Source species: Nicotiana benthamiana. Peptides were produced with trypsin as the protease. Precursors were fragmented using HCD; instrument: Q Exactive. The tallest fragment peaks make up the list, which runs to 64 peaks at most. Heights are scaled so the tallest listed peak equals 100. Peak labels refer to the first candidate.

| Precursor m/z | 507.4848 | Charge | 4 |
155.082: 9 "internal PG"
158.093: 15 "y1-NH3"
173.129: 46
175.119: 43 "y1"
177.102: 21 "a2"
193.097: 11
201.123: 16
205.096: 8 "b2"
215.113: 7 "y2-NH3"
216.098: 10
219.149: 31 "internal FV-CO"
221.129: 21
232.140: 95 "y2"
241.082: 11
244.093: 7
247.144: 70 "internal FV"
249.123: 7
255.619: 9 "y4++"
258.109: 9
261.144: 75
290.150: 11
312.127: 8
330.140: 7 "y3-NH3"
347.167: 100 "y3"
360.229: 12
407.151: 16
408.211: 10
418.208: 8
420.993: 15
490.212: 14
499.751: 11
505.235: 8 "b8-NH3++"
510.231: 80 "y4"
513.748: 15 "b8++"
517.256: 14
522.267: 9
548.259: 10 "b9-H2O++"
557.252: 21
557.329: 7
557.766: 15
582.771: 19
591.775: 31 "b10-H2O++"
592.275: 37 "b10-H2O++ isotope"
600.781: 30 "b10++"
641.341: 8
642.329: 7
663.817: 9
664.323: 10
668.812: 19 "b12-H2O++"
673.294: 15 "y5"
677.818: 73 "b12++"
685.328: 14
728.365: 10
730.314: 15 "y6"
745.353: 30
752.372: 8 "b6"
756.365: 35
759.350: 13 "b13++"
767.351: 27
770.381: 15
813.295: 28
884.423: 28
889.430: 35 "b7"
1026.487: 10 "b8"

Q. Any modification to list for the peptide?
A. No, there is none to report.

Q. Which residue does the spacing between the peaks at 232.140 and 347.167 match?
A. The gap amounts to 115.027; the matching residue is aspartate (D) at residue mass 115.027.

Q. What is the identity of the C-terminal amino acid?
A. That is arginine (R).

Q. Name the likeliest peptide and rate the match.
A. GFVYREHHSSPGYYDGR, 99%

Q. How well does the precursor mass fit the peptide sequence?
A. The m/z should be 507.4843 in theory, so the error is +0.9 ppm.

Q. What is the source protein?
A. Ribulose bisphosphate carboxylase small subunit (Q8SAQ3), residues 8 to 24.

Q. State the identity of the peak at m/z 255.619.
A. The annotation at m/z 255.619 is y4++, which stands for the last 4 residues (YDGR), charge 2+.

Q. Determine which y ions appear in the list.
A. y1, y2, y3, y4, y5 and y6.